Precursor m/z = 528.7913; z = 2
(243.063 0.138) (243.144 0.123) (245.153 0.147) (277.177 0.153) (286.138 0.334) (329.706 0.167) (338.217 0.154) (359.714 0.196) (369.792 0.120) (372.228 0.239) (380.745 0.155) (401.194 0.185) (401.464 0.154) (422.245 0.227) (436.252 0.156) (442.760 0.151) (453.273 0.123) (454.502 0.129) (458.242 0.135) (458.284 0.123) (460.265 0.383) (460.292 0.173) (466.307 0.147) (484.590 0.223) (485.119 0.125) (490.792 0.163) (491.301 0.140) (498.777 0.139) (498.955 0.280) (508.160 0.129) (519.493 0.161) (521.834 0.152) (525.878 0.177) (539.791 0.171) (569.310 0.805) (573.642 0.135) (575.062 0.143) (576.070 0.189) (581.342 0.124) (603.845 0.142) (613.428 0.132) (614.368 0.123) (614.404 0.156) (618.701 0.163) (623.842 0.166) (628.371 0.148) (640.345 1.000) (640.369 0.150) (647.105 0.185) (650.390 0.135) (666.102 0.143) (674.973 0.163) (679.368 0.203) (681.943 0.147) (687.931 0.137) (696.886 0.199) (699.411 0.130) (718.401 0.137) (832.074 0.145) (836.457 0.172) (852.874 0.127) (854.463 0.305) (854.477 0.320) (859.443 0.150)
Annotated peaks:
422.25: y(3) +KFQ
569.31: y(4) +F
640.35: y(5) +A
854.48: y(7) +TL
836.46: y(7)-H2O
286.14: b(3)-H2O
460.29: int(LAFK)
Leading candidate: TTTLAFKFQ, fairly confident
Modified residues: none; Molecular formula: C50H77N11O14; Theoretical neutral mass: 1055.5651 Da; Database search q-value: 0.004; Protein match: Proteasome subunit beta type-8 (Psmb8, P28063); Organism: Mus musculus; Order not shown by the fragments: T3-L4, K7-Q9

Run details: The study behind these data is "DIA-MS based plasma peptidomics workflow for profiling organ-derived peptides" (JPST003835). Biological source: Mus musculus. Enzyme field: none; sample not digested. Run on timsTOF HT.